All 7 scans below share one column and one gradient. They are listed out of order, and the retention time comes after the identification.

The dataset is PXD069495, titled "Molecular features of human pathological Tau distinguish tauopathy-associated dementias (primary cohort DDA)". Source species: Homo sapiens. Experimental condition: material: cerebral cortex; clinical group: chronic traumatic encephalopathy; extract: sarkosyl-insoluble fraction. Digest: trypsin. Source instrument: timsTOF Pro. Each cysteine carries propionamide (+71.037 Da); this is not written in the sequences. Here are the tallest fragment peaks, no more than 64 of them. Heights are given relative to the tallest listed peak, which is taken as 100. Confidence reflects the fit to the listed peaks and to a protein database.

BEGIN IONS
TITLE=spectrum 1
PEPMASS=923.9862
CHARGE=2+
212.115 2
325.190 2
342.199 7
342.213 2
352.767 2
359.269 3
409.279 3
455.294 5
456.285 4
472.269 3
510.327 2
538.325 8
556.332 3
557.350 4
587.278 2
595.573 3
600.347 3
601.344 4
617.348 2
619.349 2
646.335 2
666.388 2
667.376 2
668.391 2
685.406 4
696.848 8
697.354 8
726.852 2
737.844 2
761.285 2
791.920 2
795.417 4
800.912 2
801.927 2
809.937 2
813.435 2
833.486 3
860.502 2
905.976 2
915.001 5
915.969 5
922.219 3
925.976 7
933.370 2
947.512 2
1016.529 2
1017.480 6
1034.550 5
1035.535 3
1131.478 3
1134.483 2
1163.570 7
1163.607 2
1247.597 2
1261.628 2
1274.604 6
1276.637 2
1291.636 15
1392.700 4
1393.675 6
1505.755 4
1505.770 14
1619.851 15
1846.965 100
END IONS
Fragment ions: 342.20 is b3, 359.27 is y3, 455.29 is b4, 456.29 is internal ILTQ, 538.33 is b5-H2O, 556.33 is b5, 617.35 is y5, 646.34 is y11^2, 666.39 is b6-H2O, 667.38 is b6-NH3, 696.85 is y12^2, 697.35 is y12^2 13C, 795.42 is b7-H2O, 800.91 is y14-H2O^2, 809.94 is y14^2, 813.44 is b7, 947.51 is y8, 1016.53 is y9-H2O, 1034.55 is y9, 1163.57 is y10, 1274.60 is y11-NH3, 1291.64 is y11, 1392.70 is y12, 1505.77 is y13, 1846.97 is prec
Possible peptides:
- EVILTQESDSKEEVIK: 99%
Eluted at 41.4 min

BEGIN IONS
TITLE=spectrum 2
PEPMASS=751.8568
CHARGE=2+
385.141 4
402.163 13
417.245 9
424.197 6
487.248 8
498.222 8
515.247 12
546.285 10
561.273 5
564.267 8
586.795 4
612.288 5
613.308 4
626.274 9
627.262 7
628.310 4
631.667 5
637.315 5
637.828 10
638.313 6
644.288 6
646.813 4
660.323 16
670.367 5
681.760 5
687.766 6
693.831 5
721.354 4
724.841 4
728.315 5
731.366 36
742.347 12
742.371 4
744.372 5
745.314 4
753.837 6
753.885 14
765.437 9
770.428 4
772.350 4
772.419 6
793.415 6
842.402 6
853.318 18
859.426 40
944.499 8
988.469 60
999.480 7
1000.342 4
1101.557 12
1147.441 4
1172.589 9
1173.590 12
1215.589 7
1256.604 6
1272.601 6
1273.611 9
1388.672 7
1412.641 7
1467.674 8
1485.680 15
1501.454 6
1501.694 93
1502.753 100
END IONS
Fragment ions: 385.14 is b4-NH3, 402.16 is b4, 417.25 is y3, 487.25 is a5, 498.22 is b5-NH3, 515.25 is b5, 546.29 is y4, 626.27 is b6-H2O, 627.26 is b6-NH3, 628.31 is y11-NH3^2, 644.29 is b6, 660.32 is y5, 731.37 is y6, 772.35 is b7, 842.40 is y7-NH3, 859.43 is y7, 988.47 is y8, 1101.56 is y9, 1215.59 is y10, 1272.60 is y11, 1273.61 is y11 13C
Possible peptides:
- TEGNLEQANEELR: 99%
Eluted at 32.9 min

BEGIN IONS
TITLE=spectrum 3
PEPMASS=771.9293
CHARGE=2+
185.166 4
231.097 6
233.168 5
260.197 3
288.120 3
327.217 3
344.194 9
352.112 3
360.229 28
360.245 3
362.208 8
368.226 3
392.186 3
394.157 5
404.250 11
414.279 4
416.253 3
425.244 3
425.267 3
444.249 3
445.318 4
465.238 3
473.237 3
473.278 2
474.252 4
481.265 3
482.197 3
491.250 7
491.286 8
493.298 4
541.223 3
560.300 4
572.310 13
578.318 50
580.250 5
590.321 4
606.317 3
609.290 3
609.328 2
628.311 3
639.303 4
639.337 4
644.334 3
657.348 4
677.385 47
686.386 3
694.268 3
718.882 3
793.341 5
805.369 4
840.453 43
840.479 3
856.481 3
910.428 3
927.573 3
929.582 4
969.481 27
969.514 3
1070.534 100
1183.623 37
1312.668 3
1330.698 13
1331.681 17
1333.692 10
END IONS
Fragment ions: 185.17 is a2, 231.10 is internal TE, 260.20 is y2, 360.23 is b3, 362.21 is internal FIT, 392.19 is internal EYV, 404.25 is y4, 473.28 is y5-H2O, 474.25 is y5-NH3, 491.25 is internal FITE, 491.29 is y5, 560.30 is y6-H2O, 578.32 is y6, 677.39 is y7, 840.45 is y8, 969.48 is y9, 1070.53 is y10, 1183.62 is y11, 1312.67 is y12-H2O, 1330.70 is y12
Possible peptides:
- VIFITEYVSSGSLK: 99%
Eluted at 77.5 min

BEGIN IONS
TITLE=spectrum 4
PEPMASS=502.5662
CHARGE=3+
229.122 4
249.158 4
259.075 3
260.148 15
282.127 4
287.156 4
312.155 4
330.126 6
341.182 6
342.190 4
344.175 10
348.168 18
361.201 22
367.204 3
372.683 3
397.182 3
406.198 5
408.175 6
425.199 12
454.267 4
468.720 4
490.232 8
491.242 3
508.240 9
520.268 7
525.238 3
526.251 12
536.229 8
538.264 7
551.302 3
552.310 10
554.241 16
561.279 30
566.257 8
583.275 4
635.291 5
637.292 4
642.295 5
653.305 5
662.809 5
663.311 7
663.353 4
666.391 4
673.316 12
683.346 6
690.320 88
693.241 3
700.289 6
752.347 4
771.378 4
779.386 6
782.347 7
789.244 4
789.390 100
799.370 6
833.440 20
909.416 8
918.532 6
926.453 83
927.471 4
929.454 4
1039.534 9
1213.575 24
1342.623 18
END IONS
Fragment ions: 344.18 is y2-NH3, 361.20 is y2, 425.20 is internal CLH, 490.23 is y3, 520.27 is y8^2, 554.24 is internal ECLH, 561.28 is y4, 662.81 is y10-H2O^2, 663.31 is y10-NH3^2, 690.32 is y5, 771.38 is y6-H2O, 789.39 is y6, 909.42 is y7-NH3, 926.45 is y7, 1039.53 is y8, 1213.58 is y9, 1342.62 is y10
Possible peptides:
- YECLHVEAEWR: 99%
Eluted at 46.7 min

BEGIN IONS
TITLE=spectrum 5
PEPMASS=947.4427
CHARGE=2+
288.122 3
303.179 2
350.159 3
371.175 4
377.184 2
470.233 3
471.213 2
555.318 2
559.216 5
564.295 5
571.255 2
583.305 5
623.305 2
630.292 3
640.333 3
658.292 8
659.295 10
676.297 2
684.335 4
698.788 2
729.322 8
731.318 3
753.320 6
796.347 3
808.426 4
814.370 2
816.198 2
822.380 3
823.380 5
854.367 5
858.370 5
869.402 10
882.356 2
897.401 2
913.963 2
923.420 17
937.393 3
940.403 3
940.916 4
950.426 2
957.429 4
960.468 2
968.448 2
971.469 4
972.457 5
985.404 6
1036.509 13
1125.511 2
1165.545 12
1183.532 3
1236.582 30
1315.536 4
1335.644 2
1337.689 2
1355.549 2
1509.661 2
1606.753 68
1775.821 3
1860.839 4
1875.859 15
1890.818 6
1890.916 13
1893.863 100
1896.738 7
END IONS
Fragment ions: 288.12 is b3, 303.18 is y2, 371.18 is internal PCV, 559.22 is b5, 564.30 is y4, 571.26 is internal PCVAE, 630.29 is a6, 658.29 is b6, 676.30 is y5-NH3, 729.32 is b7, 822.38 is y6, 858.37 is b8, 923.42 is y7, 971.47 is b9, 1036.51 is y8, 1165.55 is y9, 1183.53 is b11-H2O, 1236.58 is y10, 1335.64 is y11, 1606.75 is y13, 1775.82 is y15-NH3, 1893.86 is prec
Possible peptides:
- TGEPCVAELTEENFQR: 99%
Eluted at 60.4 min

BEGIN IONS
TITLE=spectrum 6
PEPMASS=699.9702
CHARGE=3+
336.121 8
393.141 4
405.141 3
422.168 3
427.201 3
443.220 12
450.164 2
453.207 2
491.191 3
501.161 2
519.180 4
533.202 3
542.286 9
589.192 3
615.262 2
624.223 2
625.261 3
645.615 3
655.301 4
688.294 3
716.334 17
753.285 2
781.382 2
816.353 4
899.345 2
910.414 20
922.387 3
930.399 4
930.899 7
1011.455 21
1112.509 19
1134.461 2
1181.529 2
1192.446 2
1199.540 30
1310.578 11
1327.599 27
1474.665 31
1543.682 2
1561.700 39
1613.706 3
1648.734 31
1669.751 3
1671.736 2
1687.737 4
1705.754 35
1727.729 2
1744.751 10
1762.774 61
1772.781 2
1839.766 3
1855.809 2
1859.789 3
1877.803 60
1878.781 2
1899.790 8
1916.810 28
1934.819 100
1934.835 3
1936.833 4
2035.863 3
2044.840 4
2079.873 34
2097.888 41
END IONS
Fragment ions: 336.12 is b3, 393.14 is b4, 422.17 is a5, 427.20 is y6^2, 443.22 is y3, 450.16 is b5, 519.18 is b6-H2O, 542.29 is y4, 624.22 is b7, 645.62 is y18^3, 655.30 is y11-H2O^2, 716.33 is y5, 753.29 is b8-H2O, 816.35 is y14-NH3^2, 899.35 is b9, 910.41 is y7, 930.40 is y17-H2O^2, 930.90 is y17-NH3^2, 1011.46 is y8, 1112.51 is y9, 1181.53 is y10-H2O, 1199.54 is y10, 1310.58 is y11-NH3, 1327.60 is y11, 1474.67 is y12, 1543.68 is y13-H2O, 1561.70 is y13, 1648.73 is y14, 1687.74 is y15-H2O, 1705.75 is y15, 1744.75 is y16-H2O, 1762.77 is y16, 1859.79 is y17-H2O, 1877.80 is y17, 1916.81 is y18-H2O, 1934.82 is y18, 2097.89 is prec
Possible peptides:
- YGDGGSSFQSTTGHCVHMR: 99%
Eluted at 27.3 min

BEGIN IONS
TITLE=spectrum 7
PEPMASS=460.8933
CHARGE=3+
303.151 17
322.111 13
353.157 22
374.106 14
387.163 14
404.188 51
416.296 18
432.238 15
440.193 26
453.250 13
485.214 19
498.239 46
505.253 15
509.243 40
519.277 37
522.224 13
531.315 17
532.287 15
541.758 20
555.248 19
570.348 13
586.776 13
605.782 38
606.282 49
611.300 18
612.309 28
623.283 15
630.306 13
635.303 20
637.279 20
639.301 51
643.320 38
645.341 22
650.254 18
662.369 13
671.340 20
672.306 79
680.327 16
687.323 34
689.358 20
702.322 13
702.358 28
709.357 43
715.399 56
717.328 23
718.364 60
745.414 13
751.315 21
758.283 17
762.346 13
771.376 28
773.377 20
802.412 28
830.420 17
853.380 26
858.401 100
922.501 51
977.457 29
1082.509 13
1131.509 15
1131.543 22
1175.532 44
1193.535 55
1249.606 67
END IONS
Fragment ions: 353.16 is internal TNH, 404.19 is y10^3, 440.19 is internal TNHS, 498.24 is y8^2, 505.25 is b5-H2O, 509.24 is y4, 555.25 is y9^2, 605.78 is y10^2, 606.28 is y10^2 13C, 672.31 is y5, 709.36 is b7, 771.38 is y6, 858.40 is y7, 977.46 is y8-H2O, 1193.54 is y10-NH3
Possible peptides:
- AVTNHSVYCSTK: 99%
Eluted at 4.7 min